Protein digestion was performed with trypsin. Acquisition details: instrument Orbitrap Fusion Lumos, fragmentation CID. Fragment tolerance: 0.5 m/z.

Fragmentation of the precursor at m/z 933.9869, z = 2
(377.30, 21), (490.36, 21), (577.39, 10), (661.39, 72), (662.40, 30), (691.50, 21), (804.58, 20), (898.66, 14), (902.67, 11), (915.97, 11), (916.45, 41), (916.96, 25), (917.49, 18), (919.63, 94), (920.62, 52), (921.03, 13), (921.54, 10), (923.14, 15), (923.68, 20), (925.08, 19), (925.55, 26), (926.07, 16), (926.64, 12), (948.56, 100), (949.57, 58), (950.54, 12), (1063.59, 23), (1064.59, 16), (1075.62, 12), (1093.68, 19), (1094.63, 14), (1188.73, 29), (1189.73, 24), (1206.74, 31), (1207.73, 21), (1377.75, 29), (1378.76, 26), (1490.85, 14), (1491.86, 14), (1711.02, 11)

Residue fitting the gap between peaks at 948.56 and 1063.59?
The gap comes to 115.03. The residue that fits is aspartate (D), residue mass 115.03.

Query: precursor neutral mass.
1865.959 Da, found by subtracting 1.00728 from the m/z and multiplying the difference by 2.

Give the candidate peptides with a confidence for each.
[TMT6plex]-FISNIDSSIPSGSTGR
Confidence: secure

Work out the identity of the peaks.
661.39: y(7)
948.56: y(10)
1063.59: y(11)
1377.75: y(14)
1490.85: y(15)
377.30: b(1)
490.36: b(2)
577.39: b(3)
691.50: b(4)
804.58: b(5)
919.63: b(6)
1093.68: b(8)
1206.74: b(9)
902.67: b(6)-NH3
1075.62: b(8)-H2O
1188.73: b(9)-H2O
925.08: parent-H2O(2+)
662.40: y(7) iso1
920.62: b(6) iso1
949.57: y(10) iso1
1064.59: y(11) iso1
1094.63: b(8) iso1
1207.73: b(9) iso1
1378.76: y(14) iso1
1491.86: y(15) iso1

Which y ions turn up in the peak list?
y7, y10, y11, y14 and y15.